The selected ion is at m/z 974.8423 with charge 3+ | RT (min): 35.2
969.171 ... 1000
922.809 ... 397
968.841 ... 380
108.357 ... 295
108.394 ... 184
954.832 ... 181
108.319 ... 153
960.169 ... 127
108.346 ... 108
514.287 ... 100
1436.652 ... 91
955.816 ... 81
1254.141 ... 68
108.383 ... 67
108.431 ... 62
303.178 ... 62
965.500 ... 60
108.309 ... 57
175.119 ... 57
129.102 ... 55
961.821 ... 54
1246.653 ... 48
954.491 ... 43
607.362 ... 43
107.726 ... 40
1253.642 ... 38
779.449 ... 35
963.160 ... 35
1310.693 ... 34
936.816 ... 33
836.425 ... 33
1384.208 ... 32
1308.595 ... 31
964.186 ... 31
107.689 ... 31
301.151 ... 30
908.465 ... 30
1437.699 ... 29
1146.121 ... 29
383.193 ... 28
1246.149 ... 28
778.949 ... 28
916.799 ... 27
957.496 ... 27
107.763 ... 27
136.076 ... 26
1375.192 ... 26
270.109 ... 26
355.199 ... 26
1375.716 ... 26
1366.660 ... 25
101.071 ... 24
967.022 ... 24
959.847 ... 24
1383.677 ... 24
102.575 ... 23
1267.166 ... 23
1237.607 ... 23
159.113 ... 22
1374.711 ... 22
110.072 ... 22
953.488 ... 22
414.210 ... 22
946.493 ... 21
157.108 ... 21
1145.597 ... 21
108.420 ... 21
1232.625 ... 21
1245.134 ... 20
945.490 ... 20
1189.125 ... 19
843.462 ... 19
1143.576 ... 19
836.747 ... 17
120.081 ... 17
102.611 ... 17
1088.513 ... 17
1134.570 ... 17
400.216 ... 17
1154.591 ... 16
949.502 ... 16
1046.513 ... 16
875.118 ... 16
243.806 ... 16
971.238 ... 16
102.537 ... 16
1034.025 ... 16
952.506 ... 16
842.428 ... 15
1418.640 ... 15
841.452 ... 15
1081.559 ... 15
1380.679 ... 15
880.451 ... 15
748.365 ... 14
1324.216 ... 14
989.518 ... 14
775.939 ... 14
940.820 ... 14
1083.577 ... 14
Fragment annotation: 175.119 (y_1), 303.178 (y_2), 607.362 (y_10^2), 778.949 (y_13^2), 843.462 (y_14^2), 989.518 (y_16^2), 1375.716 (y_22^2), 301.151 (b_3), 400.216 (b_4), 945.490 (b_8), 1237.607 (b_10), 1246.149 (b_21^2), 1310.693 (b_22^2), 1374.711 (b_23^2), 157.108 (y_1-18), 414.210 (y_3-18), 1253.642 (y_20-17^2), 383.193 (b_4-17), 968.841 (parent-18^3), 969.171 (parent-17^3), 101.071 (imm Q), 136.076 (imm Y), 779.449 (y_13^2 M+1), 946.493 (b_8 M+1), 1246.653 (b_21^2 M+1), 1254.141 (y_20-17^2 M+1)
Potential peptides:
- TAQVPREYYEELTETVRVGLREQR - 90%
PTMs: none | Chemical formula: C126H204N38O42 | Calculated mass: 2921.4995 Da | Precursor mass error: +1.9 ppm | Backbone bonds with an ion: 10 of 23 | Protein match: Uncharacterized protein (Amuc_1473, B2UL22) | Protein positions: 350-373 | Precursor neutral mass: 2921.505 Da | Stretches of unproven order: T1-A2, P5-Y8, Y9-E10, L12-E14, T15-R21

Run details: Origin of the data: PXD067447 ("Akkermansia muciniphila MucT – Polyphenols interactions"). The sample originates from Akkermansia muciniphila ATCC BAA-835. The sample: strain: MucT (ATCC BAA-835); material: cells; medium: basal medium; treatment: vehicle control; time: 21 h. The protease used was trypsin. Measured on Orbitrap Exploris 480 (HCD).